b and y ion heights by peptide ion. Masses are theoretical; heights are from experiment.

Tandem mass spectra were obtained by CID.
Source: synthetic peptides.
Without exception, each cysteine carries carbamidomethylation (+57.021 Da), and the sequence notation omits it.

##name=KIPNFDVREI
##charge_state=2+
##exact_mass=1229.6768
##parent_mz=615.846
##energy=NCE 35
       m/z  intensità assegnazione
================================
   242.186          9         b2
   417.246          3         y3
   485.777          3       b8^2
   495.256         85       y8^2
   516.314         38         y4
   550.298          3       b9^2
   551.798         24       y9^2
   631.341          6         y5
   715.377         20         b6
   778.409          9         y6
   892.452          5         y7
   989.505        100         y8
  1102.589          4         y9
//

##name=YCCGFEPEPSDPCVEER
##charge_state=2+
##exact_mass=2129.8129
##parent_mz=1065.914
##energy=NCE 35
       m/z  intensità assegnazione
================================
   433.204          6         y3
   484.132          3         b3
   496.211          1       y8^2
   532.273          1         y4
   541.153          2         b4
   657.785          3      y11^2
   688.222          7         b5
   692.303          1         y5
   789.356         86         y6
   817.264         37         b6
   904.383         15         y7
   914.317          3         b7
   984.382          2      y16^2
   991.415          3         y8
  1043.360         44         b8
  1088.468         58         y9
  1217.510          3        y10
  1227.445          5        b10
  1314.563        100        y11
  1342.471         36        b11
  1443.606         16        y12
  1590.674          2        y13
  1647.696          4        y14
  1698.623          4        b14
  1807.726          2        y15
  1827.666          2        b15
  1956.708          2        b16
//

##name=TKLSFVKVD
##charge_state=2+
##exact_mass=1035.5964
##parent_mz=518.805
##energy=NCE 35
       m/z  intensità assegnazione
================================
   215.637          1       b4^2
   230.150         30         b2
   230.642          4       y4^2
   233.113         10         y2
   289.171          3       b5^2
   304.176          2       y5^2
   338.705          2       b6^2
   343.234         25         b3
   347.692          2       y6^2
   361.208         17         y3
   402.753          4       b7^2
   404.234          3       y7^2
   430.266         13         b4
   452.287         84       b8^2
   460.277         18         y4
   468.282         13       y8^2
   577.334          9         b5
   607.345         18         y5
   676.403         28         b6
   694.377         64         y6
   804.498         24         b7
   807.461        100         y7
   903.566          2         b8
//

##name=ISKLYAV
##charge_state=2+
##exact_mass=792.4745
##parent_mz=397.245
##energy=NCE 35
       m/z  intensità assegnazione
================================
   118.086         11         y1
   189.123         14         y2
   201.123         24         b2
   329.218          6         b3
   338.705         23       b6^2
   340.703          3       y6^2
   352.187          8         y3
   442.302          6         b4
   465.271         10         y4
   593.366         70         y5
   605.366         20         b5
   676.403         69         b6
   680.398        100         y6
//

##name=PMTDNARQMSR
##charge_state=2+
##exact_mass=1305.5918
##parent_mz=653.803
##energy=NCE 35
       m/z  intensità assegnazione
================================
   229.101          4         b2
   262.151          2         y2
   330.148          2         b3
   374.698          2       y6^2
   393.191          4         y3
   431.719        100       y7^2
   445.175          7         b4
   457.711          1       b8^2
   489.233          5       y8^2
   521.250         13         y4
   523.231          2       b9^2
   539.757          6       y9^2
   559.218          2         b5
   566.747          3      b10^2
   605.277         11      y10^2
   630.255          4         b6
   748.388          2         y6
   786.356          7         b7
   862.431          6         y7
   914.415          2         b8
  1045.455          5         b9
  1132.487          8        b10
//

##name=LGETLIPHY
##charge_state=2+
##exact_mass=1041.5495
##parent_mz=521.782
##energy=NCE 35
       m/z  intensità assegnazione
================================
   171.113          6         b2
   182.081          2         y1
   300.155         14         b3
   319.140         32         y2
   401.203         18         b4
   416.193        100         y3
   431.245          4       b8^2
   436.729          8       y7^2
   465.240          2       y8^2
   514.287         32         b5
   529.277         44         y4
   627.371         43         b6
   642.361         30         y5
   743.409         31         y6
   861.483          3         b8
   872.451          8         y7
   929.473         10         y8
//

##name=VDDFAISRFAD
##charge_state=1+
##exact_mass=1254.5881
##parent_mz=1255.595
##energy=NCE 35
       m/z  intensità assegnazione
================================
   595.283          1         y5
   779.405          3         y7
   904.452          5         b8
   926.473        100         y8
  1041.500         81         y9
  1051.521          5         b9
  1122.558         22        b10
//

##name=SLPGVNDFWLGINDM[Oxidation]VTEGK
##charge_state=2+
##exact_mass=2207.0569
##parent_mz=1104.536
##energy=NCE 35
       m/z  intensità assegnazione
================================
   434.225          1         y4
   680.328          2         y6
   795.355          2         y7
   909.398          9         y8
  1004.478        100      y18^2
  1016.484          3         b9
  1022.482          3         y9
  1061.020          1      y19^2
  1079.504         18        y10
  1129.568          2        b10
  1192.588          9        y11
  1299.673          2        b12
  1378.667          7        y12
  1525.736          4        y13
  1528.743          1        b14
  1640.762          2        y14
  1754.805          4        y15
  1774.847          1        b16
//

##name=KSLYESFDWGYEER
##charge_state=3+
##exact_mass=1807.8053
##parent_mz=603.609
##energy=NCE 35
       m/z  intensità assegnazione
================================
   175.119          1         y1
   298.637          9       y4^2
   304.162          9         y2
   327.148         10       y5^2
   329.218          3         b3
   420.188         36       y6^2
   428.216          2       b7^2
   433.204         53         y3
   477.701         16       y7^2
   485.729         18       b8^2
   492.282          9         b4
   551.235          7       y8^2
   578.769         55       b9^2
   594.751         18       y9^2
   596.267         44         y4
   621.324          9         b5
   653.289        100         y5
   659.273          3      y10^2
   688.812         37      b11^2
   708.356          6         b6
   740.804          3      y11^2
   753.333          9      b12^2
   797.346          1      y12^2
   817.854          5      b13^2
   839.368         18         y6
   840.862         11      y13^2
   855.425         12         b7
   954.395          8         y7
   970.452         32         b8
  1156.531          6         b9
  1213.552          4        b10
//

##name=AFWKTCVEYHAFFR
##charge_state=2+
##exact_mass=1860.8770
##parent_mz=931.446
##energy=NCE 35
       m/z  intensità assegnazione
================================
   322.187          4         y2
   405.192          8         b3
   469.256         12         y3
   533.287          5         b4
   534.767          2       y8^2
   540.293         20         y4
   614.782          1       y9^2
   634.335         10         b5
   665.306          8      y10^2
   677.352         33         y5
   729.353         42      y11^2
   794.365          5         b6
   822.393         71      y12^2
   840.415         45         y6
   844.390          2      b13^2
   893.434         10         b7
   895.927          6      y13^2
   969.458         48         y7
  1022.476          9         b8
  1068.526         26         y8
  1185.540          8         b9
  1228.557         58         y9
  1322.599         14        b10
  1329.604        100        y10
  1393.636         10        b11
  1457.699         11        y11
  1540.704          5        b12
  1643.779          2        y12
  1687.773          5        b13
//

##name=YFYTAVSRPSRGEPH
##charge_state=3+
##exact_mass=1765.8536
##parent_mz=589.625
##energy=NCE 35
       m/z  intensità assegnazione
================================
   253.130          6         y2
   311.139         10         b2
   468.244          1       y8^2
   474.202          2         b3
   511.760          4       y9^2
   561.294          6      y10^2
   575.250          2         b4
   596.813          8      y11^2
   647.337         22      y12^2
   728.868        100      y13^2
   757.873         40      b13^2
   779.379          3         y7
   802.402         26      y14^2
   806.399          9      b14^2
//

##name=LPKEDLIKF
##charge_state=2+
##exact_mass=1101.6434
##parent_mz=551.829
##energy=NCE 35
       m/z  intensità assegnazione
================================
   166.086          3         y1
   211.144          3         b2
   234.644          1       b4^2
   294.181         21         y2
   339.239          4         b3
   407.265          3         y3
   446.761         53       y7^2
   468.282          6         b4
   469.289         33       b8^2
   495.287         94       y8^2
   520.349         12         y4
   583.309         14         b5
   635.376          5         y5
   696.393         17         b6
   764.419         12         y6
   809.477        100         b7
   892.514         18         y7
   937.572          7         b8
   989.567          7         y8
//

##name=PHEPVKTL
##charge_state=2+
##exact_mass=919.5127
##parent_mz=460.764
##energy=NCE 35
       m/z  intensità assegnazione
================================
   233.150         30         y2
   235.119        100         b2
   343.708          3       y6^2
   344.692          4       b6^2
   361.245         11         y3
   364.162         50         b3
   395.216         62       b7^2
   412.237         51       y7^2
   557.366         53         y5
   560.283         21         b5
   686.408         41         y6
   688.378         63         b6
   789.425          1         b7
   823.467          3         y7
//

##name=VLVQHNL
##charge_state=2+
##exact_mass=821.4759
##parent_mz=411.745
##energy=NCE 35
       m/z  intensità assegnazione
================================
   213.160         42         b2
   246.145          1         y2
   305.669         10       y5^2
   312.228          8         b3
   346.198          5       b6^2
   362.211          4       y6^2
   383.204          7         y3
   440.287          2         b4
   511.262         18         y4
   577.346          3         b5
   610.331        100         y5
   691.389          2         b6
   723.415          7         y6
//